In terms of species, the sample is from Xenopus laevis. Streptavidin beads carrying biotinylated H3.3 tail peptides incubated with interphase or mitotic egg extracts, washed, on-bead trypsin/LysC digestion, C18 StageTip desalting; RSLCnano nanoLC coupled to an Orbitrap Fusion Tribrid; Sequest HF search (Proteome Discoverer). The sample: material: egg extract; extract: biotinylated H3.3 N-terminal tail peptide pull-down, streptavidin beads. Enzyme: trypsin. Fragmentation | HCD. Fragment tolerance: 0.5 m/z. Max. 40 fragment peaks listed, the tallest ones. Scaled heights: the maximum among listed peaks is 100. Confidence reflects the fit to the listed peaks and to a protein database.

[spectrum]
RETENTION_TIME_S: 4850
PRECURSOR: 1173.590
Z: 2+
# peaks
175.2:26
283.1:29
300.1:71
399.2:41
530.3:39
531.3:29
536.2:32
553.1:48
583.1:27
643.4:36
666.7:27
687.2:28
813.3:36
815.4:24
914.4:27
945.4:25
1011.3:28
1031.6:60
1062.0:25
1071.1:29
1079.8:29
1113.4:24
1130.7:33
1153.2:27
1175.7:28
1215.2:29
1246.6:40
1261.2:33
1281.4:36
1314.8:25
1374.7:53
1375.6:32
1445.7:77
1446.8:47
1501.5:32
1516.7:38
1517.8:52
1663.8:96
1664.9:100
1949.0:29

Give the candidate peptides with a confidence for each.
{"NGQVGNIFAAEDVSETALNIQR": "99%"}

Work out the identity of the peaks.
  175.2 y1
  530.3 y4
  643.4 y5
  815.4 y7
  1031.6 y9
  1130.7 y10
  1374.7 y12
  1445.7 y13
  1516.7 y14
  1663.8 y15
  300.1 b3
  399.2 b4
  283.1 b3-NH3
  553.1 b6-NH3
  813.3 b8-NH3
  1375.6 y12+i
  1446.8 y13+i
  1664.9 y15+i

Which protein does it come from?
Vitellogenin B1 (vtg b1, Q7SZF6), residues 113 to 134 (other genes whose proteins hold it: 1).

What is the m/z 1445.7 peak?
The ion observed at m/z 1445.7 is y13. It represents the last 13 residues (AEDVSETALNIQR), charge 1+.

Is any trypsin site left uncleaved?
No missed sites.